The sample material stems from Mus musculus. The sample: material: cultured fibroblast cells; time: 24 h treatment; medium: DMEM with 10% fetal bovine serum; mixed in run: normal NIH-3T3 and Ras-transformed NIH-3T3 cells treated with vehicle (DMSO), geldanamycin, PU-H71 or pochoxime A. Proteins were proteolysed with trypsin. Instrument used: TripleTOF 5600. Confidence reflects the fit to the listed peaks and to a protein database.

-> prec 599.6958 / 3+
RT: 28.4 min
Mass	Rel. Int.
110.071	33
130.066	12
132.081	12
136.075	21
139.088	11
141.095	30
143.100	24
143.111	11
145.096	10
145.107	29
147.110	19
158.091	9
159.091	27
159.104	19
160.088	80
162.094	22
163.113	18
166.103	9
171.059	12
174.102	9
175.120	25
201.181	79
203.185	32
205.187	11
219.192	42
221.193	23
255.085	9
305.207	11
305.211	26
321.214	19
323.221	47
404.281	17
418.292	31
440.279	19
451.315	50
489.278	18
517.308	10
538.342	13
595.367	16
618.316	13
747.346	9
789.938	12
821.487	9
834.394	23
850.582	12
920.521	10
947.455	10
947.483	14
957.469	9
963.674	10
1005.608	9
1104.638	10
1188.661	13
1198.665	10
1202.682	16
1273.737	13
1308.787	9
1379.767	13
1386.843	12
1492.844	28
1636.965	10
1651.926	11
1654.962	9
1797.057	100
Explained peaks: 158.091 -> y1-NH3 | 175.120 -> y1 | 305.211 -> tag ion | 418.292 -> b1 | 489.278 -> y5 | 618.316 -> y6 | 747.346 -> y7 | 834.394 -> y8 | 850.582 -> b2 | 947.483 -> y9 | 963.674 -> b3 | 1308.787 -> b6 | 1379.767 -> y10 | 1797.057 -> precursor
Top hit: (itraq8)-LK(itraq8)LSEELSGGR
Match confidence: good, 90%
Modified residues: an iTRAQ 8-plex tag on the N-terminus and an iTRAQ 8-plex tag on K2 | Calculated mass: 1796.0617 Da | Share of listed intensity explained: 24% | Backbone bonds with an ion: 7 of 10 | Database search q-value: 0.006 | Protein's organism: Mus musculus | Order not fixed by the main ion series: L7-G10